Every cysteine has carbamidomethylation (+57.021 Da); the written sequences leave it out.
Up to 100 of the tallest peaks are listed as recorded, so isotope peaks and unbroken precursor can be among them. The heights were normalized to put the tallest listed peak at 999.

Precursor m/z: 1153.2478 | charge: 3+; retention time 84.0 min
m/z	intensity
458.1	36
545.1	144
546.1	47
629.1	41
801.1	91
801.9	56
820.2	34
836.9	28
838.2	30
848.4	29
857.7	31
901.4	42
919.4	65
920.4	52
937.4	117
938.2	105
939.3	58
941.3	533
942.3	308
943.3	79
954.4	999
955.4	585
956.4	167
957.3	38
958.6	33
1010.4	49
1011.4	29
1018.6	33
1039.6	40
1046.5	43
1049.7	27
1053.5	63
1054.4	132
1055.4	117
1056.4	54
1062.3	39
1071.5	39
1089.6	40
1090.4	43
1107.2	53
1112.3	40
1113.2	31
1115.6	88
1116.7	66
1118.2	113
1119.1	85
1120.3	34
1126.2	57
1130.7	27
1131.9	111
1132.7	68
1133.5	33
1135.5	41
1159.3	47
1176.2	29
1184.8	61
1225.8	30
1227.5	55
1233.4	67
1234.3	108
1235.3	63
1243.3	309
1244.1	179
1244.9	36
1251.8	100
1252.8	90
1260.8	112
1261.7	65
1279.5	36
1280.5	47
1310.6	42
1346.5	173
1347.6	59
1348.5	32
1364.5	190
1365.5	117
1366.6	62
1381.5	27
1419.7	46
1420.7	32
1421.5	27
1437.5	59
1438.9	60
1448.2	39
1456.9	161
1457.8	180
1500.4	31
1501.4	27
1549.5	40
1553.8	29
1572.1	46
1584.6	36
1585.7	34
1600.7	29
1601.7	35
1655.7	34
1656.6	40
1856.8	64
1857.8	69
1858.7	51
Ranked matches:
#1 AATAPLLEAVDNLSAFASNPEFSSVPAQISPEGR picked at isotope +1 - probable, 85%
#2 another sequence or form - outside chance, 15%
Mods: none
Cleavages seen: 12 of 33
Residues whose order the peaks leave open: A1-A9, D11-L13, S14-A15, S18-N19, P20-F22, P26-I29, P31-R34
Assignments: y4 = 458.1, y5 = 545.1, y5 13C = 546.1, y15(2+) = 801.1, b9 = 838.2, y17(2+) = 901.4, b10-H2O = 919.4, y9 = 954.4, y9 13C = 955.4, y19(2+) = 1010.4, y10 = 1053.5, y21(2+) = 1089.6, b22(2+) = 1115.6, y12 = 1227.5, b25-H2O(2+) = 1243.3, y24(2+) = 1260.8, b13 = 1279.5, b15-H2O = 1419.7, b15-H2O 13C = 1420.7, b15 = 1437.5, b29(2+) = 1456.9, y28-H2O(2+) = 1457.8, b16 = 1584.6, b16 13C = 1585.7, y15 = 1600.7, y15 13C = 1601.7, b17 = 1655.7, b17 13C = 1656.6, b19 = 1856.8, b19 13C = 1857.8

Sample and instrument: Peptides were produced with trypsin as the protease. Peptide fragmentation: CID. Fragments were measured at unit resolution, so match them within 0.5 m/z.